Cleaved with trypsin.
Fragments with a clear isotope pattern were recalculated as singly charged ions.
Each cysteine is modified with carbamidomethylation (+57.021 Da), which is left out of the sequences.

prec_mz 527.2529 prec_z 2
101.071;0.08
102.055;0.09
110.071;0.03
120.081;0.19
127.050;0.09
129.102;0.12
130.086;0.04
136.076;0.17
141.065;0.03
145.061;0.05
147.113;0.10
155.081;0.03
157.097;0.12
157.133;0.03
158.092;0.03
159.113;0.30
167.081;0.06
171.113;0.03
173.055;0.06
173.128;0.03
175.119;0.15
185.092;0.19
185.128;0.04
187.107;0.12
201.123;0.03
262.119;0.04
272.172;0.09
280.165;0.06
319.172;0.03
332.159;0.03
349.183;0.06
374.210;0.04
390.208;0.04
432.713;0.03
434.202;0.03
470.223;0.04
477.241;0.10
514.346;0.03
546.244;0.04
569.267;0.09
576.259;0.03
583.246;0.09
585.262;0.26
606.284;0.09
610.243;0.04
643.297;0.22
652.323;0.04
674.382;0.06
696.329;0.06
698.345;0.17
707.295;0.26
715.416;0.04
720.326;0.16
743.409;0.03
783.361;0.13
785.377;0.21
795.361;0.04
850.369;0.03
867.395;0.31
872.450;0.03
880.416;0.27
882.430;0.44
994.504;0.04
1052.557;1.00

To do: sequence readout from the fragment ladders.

Converting the precursor at m/z 527.2529 (2+) to neutral mass gives 1052.491 Da.

y ladder, read from the C-terminal end, beginning with water plus a proton (19.018):
y1 175.119: +156.101 = R
y3 319.172: +144.053 = a gap that fits G + S (order open)
y4 390.208: +71.036 = A
y5 477.241: +87.033 = S
y6 606.284: +129.043 = E
y7 720.326: +114.042 = N
y8 867.395: +147.069 = F
Gap from the last y ion to MH+: 186.10 = a gap that fits S + V (order open)

These steps get as far as [gap 186.10]FNESA[gap 144.053]R, leaving the gaps open.

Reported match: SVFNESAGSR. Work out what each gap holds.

Gap 186.10 -> SV (186.100)
Gap 144.053 -> GS (144.053)
Total: 1052.489 Da calculated, 1052.491 Da from the precursor.

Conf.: near certain, 99%
Identified fragments:
102.055 Imm-E
120.081 Imm-F
158.092 y1-NH3
159.113 a2
175.119 y1
187.107 b2
319.172 y3
390.208 y4
434.202 y8²⁺
477.241 y5
606.284 y6
720.326 y7
850.369 y8-NH3
867.395 y8